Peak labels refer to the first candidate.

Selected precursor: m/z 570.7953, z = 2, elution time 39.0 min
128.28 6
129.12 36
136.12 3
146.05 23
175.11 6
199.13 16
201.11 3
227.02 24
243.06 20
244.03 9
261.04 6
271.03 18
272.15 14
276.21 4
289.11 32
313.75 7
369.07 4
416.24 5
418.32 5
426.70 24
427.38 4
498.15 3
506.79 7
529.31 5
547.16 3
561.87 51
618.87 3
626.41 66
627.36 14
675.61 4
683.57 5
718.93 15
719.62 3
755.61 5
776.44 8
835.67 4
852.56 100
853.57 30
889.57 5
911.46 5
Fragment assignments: 175.11: y1 +R | 416.24: y3 +QL | 529.31: y4 +I | 626.41: y5 +P | 313.75: y5++ | 852.56: y7 +PE | 426.70: y7++ | 506.79: y8++ +C(cam) | 289.11: b2 +QC(cam) | 271.03: b2-H2O | 369.07: b3-NH3 | 498.15: b4-NH3 | 261.04: a2 | 561.87: p-H2O++ | 627.36: y5 isotope | 853.57: y7 isotope
Candidate peptides:
- QC(cam)PEPIQLR 99%
Elemental formula: C48H81N15O15S
Calculated mass: 1139.5757 Da
Precursor error: +0.3 ppm
Explained intensity: 62%
Cleavages seen: 6 of 8
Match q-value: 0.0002
Protein: Catalase (katA, A0A1S1NVM4)
Residues: 461-469
Taxon: Methylorubrum extorquens
Observed mass: 1139.576 Da
Residues whose order the peaks leave open: P3-E4, Q7-L8

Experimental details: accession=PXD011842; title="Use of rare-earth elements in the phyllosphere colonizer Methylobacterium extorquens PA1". Sample origin: Methylorubrum extorquens PA1. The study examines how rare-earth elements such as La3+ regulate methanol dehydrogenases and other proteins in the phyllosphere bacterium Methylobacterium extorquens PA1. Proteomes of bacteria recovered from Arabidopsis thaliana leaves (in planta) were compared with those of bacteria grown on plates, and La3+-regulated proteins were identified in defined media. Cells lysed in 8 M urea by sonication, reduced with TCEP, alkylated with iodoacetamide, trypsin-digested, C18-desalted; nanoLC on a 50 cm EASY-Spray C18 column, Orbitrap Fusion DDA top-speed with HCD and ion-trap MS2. Recorded for this sample: strain: PA1; material: bacterial cells; setting: in planta (Arabidopsis thaliana phyllosphere). Digestion: trypsin. Mass spectrometer: Orbitrap Fusion. Fragmentation method: HCD. Fragment tolerance: 0.5 m/z.